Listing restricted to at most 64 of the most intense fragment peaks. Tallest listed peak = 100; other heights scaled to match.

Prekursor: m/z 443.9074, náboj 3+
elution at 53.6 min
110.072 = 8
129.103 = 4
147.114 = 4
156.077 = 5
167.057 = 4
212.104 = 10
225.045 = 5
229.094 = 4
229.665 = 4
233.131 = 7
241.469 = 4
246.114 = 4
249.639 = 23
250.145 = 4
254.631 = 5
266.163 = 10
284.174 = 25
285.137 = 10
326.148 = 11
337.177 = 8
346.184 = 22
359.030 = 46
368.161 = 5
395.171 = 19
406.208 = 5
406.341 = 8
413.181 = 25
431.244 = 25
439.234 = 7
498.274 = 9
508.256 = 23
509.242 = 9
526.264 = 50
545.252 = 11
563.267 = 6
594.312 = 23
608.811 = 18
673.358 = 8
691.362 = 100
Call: IPNNSLPYFHK
Match confidence: secure
Other possibilities: none found
Calculated mass: 1328.6877 Da; Precursor error: +9.5 ppm; Matched intensity: 71%; Bonds covered: 8 of 10; Taxon: Homo sapiens; Residues the ladder does not order: P2-N4
Matched peaks: imm. H (110.07), y1-H2O (129.10), y1 (147.11), int(PN) (212.10), int(NN) (229.09), y2-H2O (266.16), y2 (284.17), int(FH) (285.14), int(PNN) (326.15), y5²⁺ (346.18), int(PNNS) (413.18), y3 (431.24), b4 (439.23), a5 (498.27), b5-H2O (508.26), b5-NH3 (509.24), b5 (526.26), int(PYFH) (545.25), y4 (594.31), y10²⁺ (608.81), y5 (691.36)

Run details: The sample derives from Homo sapiens. The digesting enzyme was trypsin. For these spectra the fragmentation method was HCD.